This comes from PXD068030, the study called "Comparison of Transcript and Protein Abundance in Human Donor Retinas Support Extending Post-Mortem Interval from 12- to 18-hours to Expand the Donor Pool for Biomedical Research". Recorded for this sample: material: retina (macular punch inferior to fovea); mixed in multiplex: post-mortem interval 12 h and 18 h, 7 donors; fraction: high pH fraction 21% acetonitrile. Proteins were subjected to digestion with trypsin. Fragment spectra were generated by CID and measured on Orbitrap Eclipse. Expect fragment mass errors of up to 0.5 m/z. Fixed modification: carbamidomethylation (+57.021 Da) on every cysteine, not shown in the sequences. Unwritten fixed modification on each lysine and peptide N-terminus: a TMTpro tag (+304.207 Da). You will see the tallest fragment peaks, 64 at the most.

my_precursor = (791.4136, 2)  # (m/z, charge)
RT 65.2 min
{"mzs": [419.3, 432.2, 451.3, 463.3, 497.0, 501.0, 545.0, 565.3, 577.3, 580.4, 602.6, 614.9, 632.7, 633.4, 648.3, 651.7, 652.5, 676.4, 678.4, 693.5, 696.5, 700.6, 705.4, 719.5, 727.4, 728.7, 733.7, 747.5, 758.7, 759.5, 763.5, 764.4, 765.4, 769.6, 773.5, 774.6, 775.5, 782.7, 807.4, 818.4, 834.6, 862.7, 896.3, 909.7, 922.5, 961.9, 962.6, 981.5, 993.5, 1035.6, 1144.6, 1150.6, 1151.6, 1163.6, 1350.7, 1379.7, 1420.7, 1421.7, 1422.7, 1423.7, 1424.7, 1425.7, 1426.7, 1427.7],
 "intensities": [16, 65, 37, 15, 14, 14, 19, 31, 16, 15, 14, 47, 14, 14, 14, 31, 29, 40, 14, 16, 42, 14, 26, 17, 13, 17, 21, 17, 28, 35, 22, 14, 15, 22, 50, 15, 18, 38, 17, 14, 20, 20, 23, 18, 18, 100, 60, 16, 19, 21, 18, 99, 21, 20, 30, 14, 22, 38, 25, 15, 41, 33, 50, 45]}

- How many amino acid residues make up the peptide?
  Number of residues: 11.

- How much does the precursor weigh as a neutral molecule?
  With 1.00728 as the proton mass, (m/z − 1.00728) × 2 = 1580.813 Da.

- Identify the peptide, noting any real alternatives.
  NLNEFLDAEGR (prob. 99%)

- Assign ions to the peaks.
  b1 = 419.3, y4 = 432.2, a4 = 747.5, b4 = 775.5, prec-H2O^2 = 782.7, y7 = 807.4, b5 = 922.5, b6 = 1035.6, b7 = 1150.6, b7 M+1 = 1151.6, y10 = 1163.6, b9 = 1350.7

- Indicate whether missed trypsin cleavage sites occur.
  No.